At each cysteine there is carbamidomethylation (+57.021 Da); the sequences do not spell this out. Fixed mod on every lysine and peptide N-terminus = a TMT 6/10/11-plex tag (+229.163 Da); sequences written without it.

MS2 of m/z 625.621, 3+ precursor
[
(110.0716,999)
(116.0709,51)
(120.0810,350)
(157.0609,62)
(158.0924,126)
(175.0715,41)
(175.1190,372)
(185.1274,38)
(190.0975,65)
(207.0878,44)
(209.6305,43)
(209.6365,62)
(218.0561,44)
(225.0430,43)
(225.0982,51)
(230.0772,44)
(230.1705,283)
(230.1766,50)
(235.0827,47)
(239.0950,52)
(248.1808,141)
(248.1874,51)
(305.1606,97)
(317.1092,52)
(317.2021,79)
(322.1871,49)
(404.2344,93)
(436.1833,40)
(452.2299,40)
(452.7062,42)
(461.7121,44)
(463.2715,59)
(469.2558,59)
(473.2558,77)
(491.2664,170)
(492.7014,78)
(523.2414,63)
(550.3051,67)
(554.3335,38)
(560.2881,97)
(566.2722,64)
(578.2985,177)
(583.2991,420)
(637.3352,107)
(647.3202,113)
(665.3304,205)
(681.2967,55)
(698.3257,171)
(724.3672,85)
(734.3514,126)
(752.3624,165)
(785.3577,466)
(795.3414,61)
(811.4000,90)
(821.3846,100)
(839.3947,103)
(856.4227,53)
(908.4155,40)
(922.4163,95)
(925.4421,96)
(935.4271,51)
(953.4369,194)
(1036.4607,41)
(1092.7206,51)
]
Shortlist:
#1 SSSSSSSNHSDNFFR [0.99]
Mods: only the fixed ones
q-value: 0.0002
Protein: Phosphatidylinositol-3,5-bisphosphate 3-phosphatase MTMR14 (MTMR14, Q8NCE2)
Location: 512-526
Organism: Homo sapiens
Measured neutral mass: 1873.841 Da
Residues the ladder does not order: none
Ions assigned: imm(H) (110.0716), imm(F) (120.0810), int SS-H2O (157.0609), y(1)-NH3 (158.0924), int SS (175.0715), y(1) (175.1190), int HS-H2O (207.0878), int HS (225.0982), int DN (230.0772), intact tag (230.1705), y(2)-NH3 (305.1606), int SDN (317.1092), b(1) (317.2021), y(2) (322.1871), b(2) (404.2344), y(3)-NH3 (452.2299), y(7)-H2O²⁺ (452.7062), y(7)²⁺ (461.7121), a(3) (463.2715), y(3) (469.2558), b(3)-H2O (473.2558), b(3) (491.2664), a(4) (550.3051), b(4)-H2O (560.2881), y(4)-NH3 (566.2722), b(4) (578.2985), y(4) (583.2991), a(5) (637.3352), b(5)-H2O (647.3202), b(5) (665.3304), y(5)-NH3 (681.2967), y(5) (698.3257), a(6) (724.3672), b(6)-H2O (734.3514), b(6) (752.3624), y(6) (785.3577), a(7) (811.4000), b(7)-H2O (821.3846), b(7) (839.3947), y(7) (922.4163), a(8) (925.4421), b(8)-H2O (935.4271), b(8) (953.4369), y(8) (1036.4607)

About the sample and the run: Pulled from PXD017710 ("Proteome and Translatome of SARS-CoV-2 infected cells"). Species: Homo sapiens. Recorded for this sample: run type: fraction series; material: cells; fraction: 8. Proteolysis was carried out with trypsin. Instrument and fragmentation method: Q Exactive HF, HCD.